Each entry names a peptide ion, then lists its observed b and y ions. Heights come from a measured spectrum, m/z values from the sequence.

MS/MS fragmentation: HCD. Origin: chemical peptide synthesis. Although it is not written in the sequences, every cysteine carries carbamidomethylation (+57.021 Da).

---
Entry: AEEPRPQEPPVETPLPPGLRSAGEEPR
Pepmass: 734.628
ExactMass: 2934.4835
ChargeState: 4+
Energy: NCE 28
mzs: [175.119, 201.087, 272.172, 330.130, 401.214, 422.558, 469.222, 492.604, 517.749, 526.286, 566.275, 583.283, 584.807, 602.323, 615.809, 633.333, 634.674, 658.315, 667.025, 680.336, 689.875, 730.854, 738.402, 788.926, 808.395, 835.923, 853.447, 869.461, 902.981, 912.475, 937.437, 951.508, 1000.034, 1034.490, 1128.585, 1131.543, 1168.607, 1203.624, 1230.611, 1359.654, 1460.702]
intensities: [2, 14, 21, 5, 3, 12, 3, 4, 11, 3, 12, 3, 5, 2, 7, 41, 3, 2, 43, 6, 6, 11, 100, 26, 6, 1, 36, 13, 9, 5, 45, 14, 3, 5, 1, 1, 2, 2, 4, 5, 3]
ion: ["y1", "b2", "y2", "b3", "y3", "y12 3+", "b8 2+", "y14 3+", "b9 2+", "y15 3+", "b10 2+", "b5", "y11 2+", "y17 3+", "b11 2+", "y12 2+", "y18 3+", "y6", "y19 3+", "b6", "y13 2+", "b13 2+", "y14 2+", "y15 2+", "b7", "b15 2+", "y16 2+", "y24 3+", "y17 2+", "y25 3+", "b8", "y18 2+", "y19 2+", "b9", "y21 2+", "b10", "y11", "b23 2+", "b11", "b12", "b13"]

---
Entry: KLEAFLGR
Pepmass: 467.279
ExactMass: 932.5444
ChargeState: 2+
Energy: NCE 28
mzs: [175.119, 232.140, 242.186, 345.224, 371.229, 442.266, 492.293, 563.330, 589.334, 692.373, 702.419, 805.457]
intensities: [3, 4, 11, 5, 6, 2, 15, 32, 2, 100, 2, 81]
ion: ["y1", "y2", "b2", "y3", "b3", "b4", "y4", "y5", "b5", "y6", "b6", "y7"]

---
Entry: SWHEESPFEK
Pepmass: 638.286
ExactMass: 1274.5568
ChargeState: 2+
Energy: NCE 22
mzs: [147.113, 274.119, 276.155, 411.178, 501.730, 520.277, 540.220, 565.233, 594.770, 607.309, 669.263, 736.351, 756.295, 865.394, 1000.416, 1002.453, 1129.458]
intensities: [6, 7, 3, 14, 100, 4, 6, 2, 4, 6, 5, 8, 4, 16, 2, 10, 4]
ion: ["y1", "b2", "y2", "b3", "y8 2+", "y4", "b4", "b9 2+", "y9 2+", "y5", "b5", "y6", "b6", "y7", "b8", "y8", "b9"]

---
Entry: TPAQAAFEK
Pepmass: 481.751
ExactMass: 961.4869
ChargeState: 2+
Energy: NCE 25
mzs: [147.113, 199.108, 270.145, 276.155, 382.701, 398.203, 423.224, 431.227, 469.241, 494.261, 540.278, 565.298, 687.346, 693.357, 764.394, 816.389, 861.446]
intensities: [7, 15, 6, 3, 4, 4, 5, 100, 2, 6, 2, 17, 2, 16, 35, 3, 7]
ion: ["y1", "b2", "b3", "y2", "y7 2+", "b4", "y3", "y8 2+", "b5", "y4", "b6", "y5", "b7", "y6", "y7", "b8", "y8"]

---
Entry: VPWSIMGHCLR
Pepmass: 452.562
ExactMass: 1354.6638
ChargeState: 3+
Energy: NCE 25
mzs: [197.128, 293.150, 321.661, 387.181, 443.723, 448.234, 487.239, 580.279, 585.293, 628.805, 642.314, 773.355, 886.439, 973.471]
intensities: [13, 9, 9, 13, 13, 17, 70, 100, 9, 83, 26, 22, 9, 17]
ion: ["b2", "y4 2+", "y5 2+", "y6 2+", "y7 2+", "y3", "y8 2+", "y9 2+", "y4", "y10 2+", "y5", "y6", "y7", "y8"]

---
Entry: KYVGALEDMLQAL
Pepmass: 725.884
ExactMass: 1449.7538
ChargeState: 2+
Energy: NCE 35
mzs: [132.102, 203.139, 292.166, 331.198, 381.213, 391.234, 438.727, 448.255, 504.247, 519.293, 560.789, 632.377, 660.337, 761.419, 876.446, 932.476, 1007.487, 1120.571, 1248.629]
intensities: [52, 59, 4, 12, 1, 15, 11, 4, 2, 23, 2, 22, 4, 14, 78, 2, 100, 44, 11]
ion: ["y1", "y2", "b2", "y3", "b7 2+", "b3", "b8 2+", "b4", "b9 2+", "b5", "b10 2+", "b6", "b12 2+", "b7", "b8", "y8", "b9", "b10", "b11"]